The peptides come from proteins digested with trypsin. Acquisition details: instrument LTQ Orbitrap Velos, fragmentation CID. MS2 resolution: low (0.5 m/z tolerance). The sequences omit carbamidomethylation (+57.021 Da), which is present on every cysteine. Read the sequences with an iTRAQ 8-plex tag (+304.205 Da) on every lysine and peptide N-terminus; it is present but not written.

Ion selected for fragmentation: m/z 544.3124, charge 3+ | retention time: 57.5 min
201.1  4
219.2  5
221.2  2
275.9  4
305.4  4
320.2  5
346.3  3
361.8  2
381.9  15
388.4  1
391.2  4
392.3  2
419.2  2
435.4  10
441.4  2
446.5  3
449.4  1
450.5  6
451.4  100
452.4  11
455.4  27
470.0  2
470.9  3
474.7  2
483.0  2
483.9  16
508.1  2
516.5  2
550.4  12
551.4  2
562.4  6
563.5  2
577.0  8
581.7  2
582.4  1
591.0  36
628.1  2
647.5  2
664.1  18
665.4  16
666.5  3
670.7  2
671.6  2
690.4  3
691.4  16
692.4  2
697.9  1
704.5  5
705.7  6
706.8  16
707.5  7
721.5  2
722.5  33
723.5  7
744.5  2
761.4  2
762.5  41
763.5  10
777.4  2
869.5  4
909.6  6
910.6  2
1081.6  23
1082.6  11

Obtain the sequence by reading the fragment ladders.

At charge 3+, a precursor m/z of 544.3124 gives a neutral mass of 1629.915 Da.

y series, C-terminal end first, starting from the mass of water plus a proton (19.018):
y1 451.4: +432.4 = K(+304.21)
y2 550.4: +99.0 = V
y3 665.4: +115.0 = D
y4 722.5: +57.1 = G
y5 869.5: +147.0 = F
Between the last y ion and the whole peptide (MH+): 761.4 = a stretch that the mass alone does not identify

Reading the b ions from the N-terminus, with a proton (1.007) as the start:
b? 562.4: +561.4 = possibly A + W, or C(+57.02) + P, or E + Q, or R + T, after taking off the terminal +304.21
b? 691.4: +129.0 = E
b? 762.5: +71.1 = A
b? 909.6: +147.1 = F
b? 1081.6: +172.0 = possibly A + T, or D + G
From the final b ion to the full peptide (MH+, water subtracted): 531.3 = possibly K(+304.21) + V

That gives (561.4 Da)EAFGDVK; these steps do not settle the rest.

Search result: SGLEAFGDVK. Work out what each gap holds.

[+304.2054]-SGL accounts for the 561.4 gap (calc. 561.343).
Calculated mass 1629.919 Da; observed 1629.915 Da.

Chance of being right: 0.99
Interpreted peaks: y2^2+ = 275.9; y4^2+ = 361.8; b5^2+ = 381.9; y5^2+ = 435.4; y1 = 451.4; y1 isotope = 452.4; b6^2+ = 455.4; y6^2+ = 470.9; b7^2+ = 483.9; y2 = 550.4; y2 isotope = 551.4; b3 = 562.4; b3 isotope = 563.5; b9^2+ = 591.0; y3 = 665.4; y3 isotope = 666.5; b4 = 691.4; b4 isotope = 692.4; y4-18 = 704.5; y4 = 722.5; y4 isotope = 723.5; b5 = 762.5; b5 isotope = 763.5; y5 = 869.5; b6 = 909.6; b6 isotope = 910.6; b8 = 1081.6; b8 isotope = 1082.6